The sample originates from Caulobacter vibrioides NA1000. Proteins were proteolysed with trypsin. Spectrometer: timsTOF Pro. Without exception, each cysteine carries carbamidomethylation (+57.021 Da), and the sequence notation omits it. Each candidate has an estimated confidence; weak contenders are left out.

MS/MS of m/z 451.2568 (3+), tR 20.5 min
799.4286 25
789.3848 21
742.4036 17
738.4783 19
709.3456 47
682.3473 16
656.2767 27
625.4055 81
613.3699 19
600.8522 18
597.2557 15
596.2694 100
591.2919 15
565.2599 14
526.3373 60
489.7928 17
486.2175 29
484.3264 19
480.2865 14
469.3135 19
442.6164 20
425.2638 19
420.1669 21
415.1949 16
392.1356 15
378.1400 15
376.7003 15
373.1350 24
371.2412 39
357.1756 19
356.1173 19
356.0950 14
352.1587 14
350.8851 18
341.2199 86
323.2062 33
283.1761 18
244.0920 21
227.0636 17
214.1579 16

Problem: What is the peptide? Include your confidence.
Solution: {"QIDQEIVGKPPK": "confident"}

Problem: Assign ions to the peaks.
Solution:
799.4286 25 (?)
789.3848 21 (?)
742.4036 17 (?)
738.4783 19 (y7)
709.3456 47 (b6-H2O)
682.3473 16 (?)
656.2767 27 (?)
625.4055 81 (y6)
613.3699 19 (?)
600.8522 18 (?)
597.2557 15 (b5-NH3)
596.2694 100 (b5-H2O)
591.2919 15 (?)
565.2599 14 (?)
526.3373 60 (y5)
489.7928 17 (y9-NH3(2+))
486.2175 29 (internal-IDQE)
484.3264 19 (?)
480.2865 14 (?)
469.3135 19 (y4)
442.6164 20 (?)
425.2638 19 (y8-H2O(2+))
420.1669 21 (?)
415.1949 16 (?)
392.1356 15 (?)
378.1400 15 (?)
376.7003 15 (?)
373.1350 24 (internal-DQE)
371.2412 39 (?)
357.1756 19 (b3)
356.1173 19 (?)
356.0950 14 (?)
352.1587 14 (?)
350.8851 18 (?)
341.2199 86 (y3)
323.2062 33 (y3-H2O)
283.1761 18 (internal-GKP)
244.0920 21 (internal-DQ)
227.0636 17 (?)
214.1579 16 (a2)
Probable co-eluting peptide: TGEELPVR, 2+, precursor 450.74. Ions: y3 at 371.24, y4 at 484.33, y5 at 613.37, y7 at 799.43